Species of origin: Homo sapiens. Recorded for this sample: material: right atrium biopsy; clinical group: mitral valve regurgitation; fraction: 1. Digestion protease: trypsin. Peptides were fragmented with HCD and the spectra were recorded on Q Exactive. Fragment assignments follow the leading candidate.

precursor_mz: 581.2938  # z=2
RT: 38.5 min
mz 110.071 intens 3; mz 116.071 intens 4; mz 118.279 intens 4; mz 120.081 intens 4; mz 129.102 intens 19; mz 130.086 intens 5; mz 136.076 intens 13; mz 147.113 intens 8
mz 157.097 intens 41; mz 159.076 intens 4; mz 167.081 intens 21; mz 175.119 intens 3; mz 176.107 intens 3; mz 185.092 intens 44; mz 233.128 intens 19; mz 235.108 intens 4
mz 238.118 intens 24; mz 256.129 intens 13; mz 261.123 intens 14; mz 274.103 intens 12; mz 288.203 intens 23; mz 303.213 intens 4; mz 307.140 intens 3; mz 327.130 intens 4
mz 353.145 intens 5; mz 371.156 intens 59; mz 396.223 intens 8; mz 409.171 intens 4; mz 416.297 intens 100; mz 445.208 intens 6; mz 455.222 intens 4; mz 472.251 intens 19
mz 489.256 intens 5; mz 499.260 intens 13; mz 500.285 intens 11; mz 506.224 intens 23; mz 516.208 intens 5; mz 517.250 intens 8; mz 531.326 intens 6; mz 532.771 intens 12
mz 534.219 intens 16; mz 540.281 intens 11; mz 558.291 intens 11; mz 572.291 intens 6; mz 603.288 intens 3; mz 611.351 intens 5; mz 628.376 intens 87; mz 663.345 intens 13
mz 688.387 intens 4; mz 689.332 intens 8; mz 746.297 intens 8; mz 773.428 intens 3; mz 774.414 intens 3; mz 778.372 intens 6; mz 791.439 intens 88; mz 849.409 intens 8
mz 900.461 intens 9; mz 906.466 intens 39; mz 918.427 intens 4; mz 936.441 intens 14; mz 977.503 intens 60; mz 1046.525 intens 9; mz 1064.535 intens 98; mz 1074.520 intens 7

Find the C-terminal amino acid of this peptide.
K, lysine.

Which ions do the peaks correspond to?
y1 +K at 147.113 | y2 +R at 303.213 | y3 +L at 416.297 | y4 +D at 531.326 | y5 +P at 628.376 | y6 +Y at 791.439 | y6++ at 396.223 | y7 +D at 906.466 | y8 +A at 977.503 | y8++ at 489.256 | y9 +S at 1064.535 | y9++ at 532.771 | b2 +PS at 185.092 | b3 +A at 256.129 | b4 +D at 371.156 | b5 +Y at 534.219 | b7 +PD at 746.297 | y1-H2O at 129.102 | y1-NH3 at 130.086 | y5-NH3 at 611.351 | y6-H2O at 773.428 | y6-NH3 at 774.414 | y9-H2O at 1046.525 | b2-H2O at 167.081 | b3-H2O at 238.118 | b4-H2O at 353.145 | b5-H2O at 516.208 | a2 at 157.097 | a5 at 506.224 | prec-H2O++ at 572.291 | internal SA at 159.076 | internal YP-CO at 233.128 | internal YP at 261.123 | internal SAD at 274.103 | imm Y at 136.076

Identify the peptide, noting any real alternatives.
PSADYPDLRK
Confidence: 0.90

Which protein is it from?
Creatine kinase S-type, mitochondrial (CKMT2, P17540), residues 50 to 59.

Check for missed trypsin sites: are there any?
1, on the C-terminal side of R9.